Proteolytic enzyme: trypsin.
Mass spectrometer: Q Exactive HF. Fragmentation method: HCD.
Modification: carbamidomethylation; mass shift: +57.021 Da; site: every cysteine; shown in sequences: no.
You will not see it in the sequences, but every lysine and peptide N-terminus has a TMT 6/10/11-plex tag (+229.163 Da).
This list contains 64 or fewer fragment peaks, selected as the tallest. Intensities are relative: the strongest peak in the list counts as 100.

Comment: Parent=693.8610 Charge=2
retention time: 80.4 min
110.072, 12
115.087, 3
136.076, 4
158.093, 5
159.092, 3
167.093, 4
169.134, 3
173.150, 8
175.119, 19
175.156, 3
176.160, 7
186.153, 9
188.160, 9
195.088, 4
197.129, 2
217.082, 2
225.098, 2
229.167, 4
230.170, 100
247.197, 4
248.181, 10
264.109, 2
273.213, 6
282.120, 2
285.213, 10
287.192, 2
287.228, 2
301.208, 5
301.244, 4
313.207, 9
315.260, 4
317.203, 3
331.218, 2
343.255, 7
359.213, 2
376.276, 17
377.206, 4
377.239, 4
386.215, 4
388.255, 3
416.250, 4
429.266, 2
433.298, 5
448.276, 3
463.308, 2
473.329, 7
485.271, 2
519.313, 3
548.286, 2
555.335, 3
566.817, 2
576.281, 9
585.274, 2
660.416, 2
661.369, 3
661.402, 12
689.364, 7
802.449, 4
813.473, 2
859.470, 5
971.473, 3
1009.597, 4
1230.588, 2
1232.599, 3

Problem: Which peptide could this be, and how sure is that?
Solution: WCLIGHSER, near certain, 99%

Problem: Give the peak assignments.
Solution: 175.119 is y1, 585.274 is y5, 971.473 is y8, 416.250 is b1, 576.281 is b2, 689.364 is b3, 802.449 is b4, 859.470 is b5, 158.093 is y1-17, 388.255 is a1, 548.286 is a2, 661.369 is a3, 264.109 is int(GHS-18), 282.120 is int(GHS), 110.072 is immonium H, 159.092 is immonium W, 230.170 is intact tag

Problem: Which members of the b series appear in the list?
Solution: b1, b2, b3, b4 and b5.